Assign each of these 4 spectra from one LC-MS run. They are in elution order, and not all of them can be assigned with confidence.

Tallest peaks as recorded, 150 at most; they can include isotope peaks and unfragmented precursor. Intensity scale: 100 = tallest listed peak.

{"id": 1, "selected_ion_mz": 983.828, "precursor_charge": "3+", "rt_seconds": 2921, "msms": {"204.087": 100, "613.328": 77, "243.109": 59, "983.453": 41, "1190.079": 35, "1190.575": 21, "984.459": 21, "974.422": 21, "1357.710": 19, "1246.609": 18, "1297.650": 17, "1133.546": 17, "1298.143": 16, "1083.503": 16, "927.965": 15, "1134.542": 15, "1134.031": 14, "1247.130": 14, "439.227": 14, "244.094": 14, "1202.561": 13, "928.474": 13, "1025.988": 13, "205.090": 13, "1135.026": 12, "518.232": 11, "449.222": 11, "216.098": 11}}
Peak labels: 243.109 = b3+; 1190.079 = y21++; 1190.575 = y21++ isotope; 1246.609 = y22++; 1297.650 = y11-H2O+; 1133.546 = y20++; 439.227 = b5-H2O+; 1202.561 = y10+; 1025.988 = y18++; 449.222 = y4+
Sequence: NAGLTILTNANVNAEHIHRETTEC[+57.0215]AAK via the M+1 peak
Match probability: 70%
Other contenders: NAGLTILTN[+0.9840]ANVNAEHIHRETTEC[+57.0215]AAK (15%); other (15%)
Deamidation and a 13C precursor both add about 1 Da.

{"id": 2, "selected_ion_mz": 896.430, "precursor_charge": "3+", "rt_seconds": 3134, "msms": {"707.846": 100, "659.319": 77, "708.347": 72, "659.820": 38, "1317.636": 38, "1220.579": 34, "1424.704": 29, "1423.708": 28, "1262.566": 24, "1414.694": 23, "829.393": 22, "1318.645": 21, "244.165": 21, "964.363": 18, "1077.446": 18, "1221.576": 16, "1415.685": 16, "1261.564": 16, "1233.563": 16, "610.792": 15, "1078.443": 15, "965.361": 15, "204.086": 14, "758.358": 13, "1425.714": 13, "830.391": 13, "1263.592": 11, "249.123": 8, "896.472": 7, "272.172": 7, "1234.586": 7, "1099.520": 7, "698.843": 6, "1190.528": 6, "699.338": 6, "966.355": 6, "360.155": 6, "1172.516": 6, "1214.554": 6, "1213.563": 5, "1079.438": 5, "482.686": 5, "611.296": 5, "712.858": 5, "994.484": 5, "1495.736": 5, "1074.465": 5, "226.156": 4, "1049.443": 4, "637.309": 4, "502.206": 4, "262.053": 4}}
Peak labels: 1424.704 = y14+ isotope; 1423.708 = y14+; 1262.566 = b11+ isotope; 829.393 = y8+; 964.363 = b8+; 1077.446 = b9+; 1261.564 = b11+; 1078.443 = b9+ isotope; 965.361 = b8+ isotope; 758.358 = y7+; 1425.714 = y14+ 2nd isotope; 830.391 = y8+ isotope; 272.172 = y2+; 1099.520 = y11+; 1190.528 = b10+; 966.355 = b8+ 2nd isotope; 1172.516 = b10-H2O+; 1213.563 = y12+; 1079.438 = b9+ 2nd isotope; 482.686 = b8++
Sequence: RC[+57.0215]EETC[+57.0215]GALLAPINGNVASGNNNPR via the M+3 peak
Match probability: 65%
Other contenders: RC[+57.0215]EETC[+57.0215]GALLAPIN[+0.9840]GNVASGNNNPR via the M+2 peak (20%)
Deamidation and a 13C precursor both add about 1 Da.

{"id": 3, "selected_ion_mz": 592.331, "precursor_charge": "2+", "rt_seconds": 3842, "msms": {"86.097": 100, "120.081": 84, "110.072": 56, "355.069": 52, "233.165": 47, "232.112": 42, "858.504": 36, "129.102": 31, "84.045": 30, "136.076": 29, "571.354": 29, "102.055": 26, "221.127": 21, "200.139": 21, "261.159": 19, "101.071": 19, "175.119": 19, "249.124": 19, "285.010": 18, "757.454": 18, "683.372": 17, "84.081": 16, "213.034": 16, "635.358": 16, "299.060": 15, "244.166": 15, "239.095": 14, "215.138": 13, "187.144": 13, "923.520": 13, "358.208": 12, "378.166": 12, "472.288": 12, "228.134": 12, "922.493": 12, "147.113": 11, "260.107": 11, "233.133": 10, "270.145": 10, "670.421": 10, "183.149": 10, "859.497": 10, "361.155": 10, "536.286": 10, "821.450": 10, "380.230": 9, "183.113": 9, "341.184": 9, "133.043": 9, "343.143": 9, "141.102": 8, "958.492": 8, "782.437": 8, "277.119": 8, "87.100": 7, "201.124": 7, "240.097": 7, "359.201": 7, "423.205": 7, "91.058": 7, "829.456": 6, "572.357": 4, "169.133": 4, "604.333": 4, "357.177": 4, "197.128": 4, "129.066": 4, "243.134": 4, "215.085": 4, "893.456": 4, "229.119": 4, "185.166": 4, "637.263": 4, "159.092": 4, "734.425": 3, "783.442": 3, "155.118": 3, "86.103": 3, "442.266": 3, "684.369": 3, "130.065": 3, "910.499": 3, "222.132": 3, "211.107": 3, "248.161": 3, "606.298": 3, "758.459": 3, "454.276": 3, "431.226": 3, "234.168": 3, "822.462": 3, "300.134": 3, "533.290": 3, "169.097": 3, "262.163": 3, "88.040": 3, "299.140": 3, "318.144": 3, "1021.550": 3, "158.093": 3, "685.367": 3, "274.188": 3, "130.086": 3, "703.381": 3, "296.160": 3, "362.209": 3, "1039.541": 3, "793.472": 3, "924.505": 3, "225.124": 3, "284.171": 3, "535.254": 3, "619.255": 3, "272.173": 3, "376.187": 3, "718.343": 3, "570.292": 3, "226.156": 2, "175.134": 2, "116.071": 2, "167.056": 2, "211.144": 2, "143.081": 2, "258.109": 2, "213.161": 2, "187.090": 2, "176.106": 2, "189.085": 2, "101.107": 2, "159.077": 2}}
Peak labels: 86.097 = immonium L/I; 120.081 = immonium F; 233.165 = a2+; 858.504 = y8-CH4SO+; 571.354 = y5-CH4SO+; 261.159 = b2+; 175.119 = y1+; 757.454 = y7-CH4SO+; 635.358 = y5+; 472.288 = y4-CH4SO+; 922.493 = y8+; 536.286 = y4+; 821.450 = y7+; 87.100 = immonium L/I isotope; 359.201 = y6-NH3++; 423.205 = y3+; 572.357 = y5-CH4SO+ isotope; 734.425 = y6+; 758.459 = y7-CH4SO+ isotope; 431.226 = b4-H2O+; 234.168 = a2+ isotope; 262.163 = b2+ isotope; 158.093 = y1-NH3+; 362.209 = b3+
Sequence: LFTSVVLTM[+15.9949]R via the M+1 peak
Match probability: 80%
Other contenders: other (20%)

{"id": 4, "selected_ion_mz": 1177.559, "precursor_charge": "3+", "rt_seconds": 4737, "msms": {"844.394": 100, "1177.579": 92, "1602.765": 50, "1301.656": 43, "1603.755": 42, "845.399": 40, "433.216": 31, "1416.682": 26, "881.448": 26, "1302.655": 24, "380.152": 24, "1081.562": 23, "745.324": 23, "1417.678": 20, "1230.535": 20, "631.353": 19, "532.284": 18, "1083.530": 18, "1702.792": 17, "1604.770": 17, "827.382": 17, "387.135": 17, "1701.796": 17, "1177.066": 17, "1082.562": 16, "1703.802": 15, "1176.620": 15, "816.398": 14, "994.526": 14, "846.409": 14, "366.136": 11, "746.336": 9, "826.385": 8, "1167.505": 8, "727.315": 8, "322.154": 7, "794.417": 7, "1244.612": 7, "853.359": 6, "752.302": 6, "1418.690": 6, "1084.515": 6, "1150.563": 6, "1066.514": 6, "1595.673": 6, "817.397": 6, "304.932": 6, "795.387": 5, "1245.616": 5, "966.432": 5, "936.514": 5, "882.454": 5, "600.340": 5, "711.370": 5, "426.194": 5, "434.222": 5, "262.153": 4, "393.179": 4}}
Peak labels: 844.394 = b7+; 1602.765 = y14+; 1301.656 = y12+; 845.399 = b7+ isotope; 433.216 = y4+; 1416.682 = y13+; 881.448 = y8+; 1302.655 = y12+ isotope; 1081.562 = y10+; 745.324 = b6+; 1417.678 = y13+ isotope; 1230.535 = b10+; 631.353 = y6+; 532.284 = y5+; 1702.792 = y15+ isotope; 827.382 = b7-NH3+; 387.135 = int. PEC[+57.0215]; 1701.796 = y15+; 1082.562 = y10+ isotope; 1703.802 = y15+ 2nd isotope; 816.398 = a7+; 994.526 = y9+; 846.409 = b7+ 2nd isotope; 826.385 = b7-H2O+; 727.315 = b6-H2O+; 794.417 = y7+; 1244.612 = y11+; 1418.690 = y13+ 2nd isotope; 1595.673 = b14-H2O+; 817.397 = a7+ isotope; 1245.616 = y11+ isotope; 882.454 = y8+ isotope; 434.222 = y4+ isotope; 262.153 = y2+; 393.179 = int. QTY
Sequence: HSQQTYVPEC[+57.0215]PQGTTLVWDGYSLSYVVGNSR via the M+2 peak
Match probability: 95%
Other contenders: none
Formula: C155H230N42O51S
Calculated mass: 3527.6416 Da

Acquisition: Sample source (organism): Dreissena polymorpha. Proteolysis was carried out with trypsin. Acquisition instrument: Q Exactive HF.